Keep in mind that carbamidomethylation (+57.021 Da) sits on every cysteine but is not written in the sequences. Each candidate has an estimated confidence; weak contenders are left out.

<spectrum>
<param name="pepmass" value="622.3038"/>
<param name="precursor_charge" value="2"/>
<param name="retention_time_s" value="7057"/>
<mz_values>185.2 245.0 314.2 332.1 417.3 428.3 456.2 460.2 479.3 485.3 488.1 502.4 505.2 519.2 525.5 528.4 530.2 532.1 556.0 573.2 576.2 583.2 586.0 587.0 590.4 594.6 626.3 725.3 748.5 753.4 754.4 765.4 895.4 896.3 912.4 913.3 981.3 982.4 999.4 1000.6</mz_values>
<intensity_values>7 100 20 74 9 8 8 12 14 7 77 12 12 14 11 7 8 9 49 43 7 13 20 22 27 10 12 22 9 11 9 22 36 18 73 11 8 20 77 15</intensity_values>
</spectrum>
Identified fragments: 245.0 is y2, 332.1 is y3, 479.3 is y4, 519.2 is b5, 626.3 is y5, 725.3 is y6, 765.4 is b7, 895.4 is b8-NH3, 896.3 is y8, 912.4 is b8, 913.3 is b8 isotope, 981.3 is b9-H2O, 982.4 is b9-NH3, 999.4 is b9, 1000.6 is b9 isotope
Hits:
  YAIGNVFFSPE, probability 99%
PTMs: none
Formula: C60H82N12O17
Monoisotopic mass: 1242.5921 Da
Mass error: +0.8 ppm
Bond coverage: 6 of 10
Protein's organism: Schizosaccharomyces pombe
Precursor neutral mass: 1242.593 Da
Order taken from the database: Y1-I3, G4-N5, P10-E11

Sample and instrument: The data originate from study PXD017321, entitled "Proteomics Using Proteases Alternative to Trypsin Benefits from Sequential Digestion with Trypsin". Organism of origin: Schizosaccharomyces pombe OY26. Fragmentation: CID; instrument: LTQ Orbitrap Elite. Low-resolution MS/MS; allow 0.5 m/z on fragment masses.